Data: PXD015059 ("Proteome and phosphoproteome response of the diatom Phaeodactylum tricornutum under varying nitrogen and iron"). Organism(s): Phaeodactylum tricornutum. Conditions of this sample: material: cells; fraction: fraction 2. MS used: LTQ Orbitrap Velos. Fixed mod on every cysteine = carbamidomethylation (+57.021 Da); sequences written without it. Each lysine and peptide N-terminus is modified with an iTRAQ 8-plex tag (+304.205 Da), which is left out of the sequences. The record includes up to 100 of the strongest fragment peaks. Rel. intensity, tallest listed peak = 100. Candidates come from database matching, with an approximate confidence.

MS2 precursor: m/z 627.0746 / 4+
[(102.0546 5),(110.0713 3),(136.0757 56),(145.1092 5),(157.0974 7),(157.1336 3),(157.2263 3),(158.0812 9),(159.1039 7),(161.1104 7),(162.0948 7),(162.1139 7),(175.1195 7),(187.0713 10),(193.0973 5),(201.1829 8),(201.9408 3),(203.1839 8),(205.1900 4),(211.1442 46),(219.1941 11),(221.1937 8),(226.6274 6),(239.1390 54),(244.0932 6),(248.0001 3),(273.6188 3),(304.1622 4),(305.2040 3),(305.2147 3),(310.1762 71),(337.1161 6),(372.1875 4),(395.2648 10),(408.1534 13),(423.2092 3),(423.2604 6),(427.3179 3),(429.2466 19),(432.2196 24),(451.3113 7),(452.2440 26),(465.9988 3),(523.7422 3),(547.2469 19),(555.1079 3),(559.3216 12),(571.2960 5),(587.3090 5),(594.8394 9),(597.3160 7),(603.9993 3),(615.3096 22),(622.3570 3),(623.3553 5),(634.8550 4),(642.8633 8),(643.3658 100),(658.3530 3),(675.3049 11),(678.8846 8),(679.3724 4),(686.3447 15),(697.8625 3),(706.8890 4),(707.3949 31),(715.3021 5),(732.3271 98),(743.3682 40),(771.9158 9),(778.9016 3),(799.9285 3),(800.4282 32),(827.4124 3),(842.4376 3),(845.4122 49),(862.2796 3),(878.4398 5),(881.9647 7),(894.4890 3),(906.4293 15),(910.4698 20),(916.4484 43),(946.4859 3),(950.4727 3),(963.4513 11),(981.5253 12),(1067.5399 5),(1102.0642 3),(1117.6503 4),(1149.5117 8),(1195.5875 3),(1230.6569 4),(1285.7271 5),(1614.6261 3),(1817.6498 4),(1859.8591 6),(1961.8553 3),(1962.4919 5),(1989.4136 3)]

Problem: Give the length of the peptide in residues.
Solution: Number of residues: 19.

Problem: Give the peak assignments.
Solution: 643.3658 y10++ | 136.0757 imm Y | 743.3682 b4+ | 800.4282 y14++ | 707.3949 y12++ | 452.2440 b1+ | 615.3096 b2+ | 910.4698 y16++ | 429.2466 y10+++ | 686.3447 b3+ | 906.4293 b5+ | 559.3216 y8++ | 963.4513 b6+ | 771.9158 y13++ | 594.8394 y9++ | 1149.5117 b8+ | 678.8846 y11++ | 175.1195 y1+ | 881.9647 y15++ | 244.0932 internal-GEG | 571.2960 y5+ | 878.4398 a5+ | 1285.7271 y10+ | 102.0546 imm E | 587.3090 a2+ | 634.8550 y10-NH3++ | 679.3724 b4-CH4SO+ | 622.3570 b3-CH4SO+ | 842.4376 b5-CH4SO+ | 658.3530 a3+ | 305.2147 intact tag

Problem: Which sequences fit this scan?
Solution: M(+15.99)YAGYGEGAPAGKGPNQGR
How sure: very strong, 99%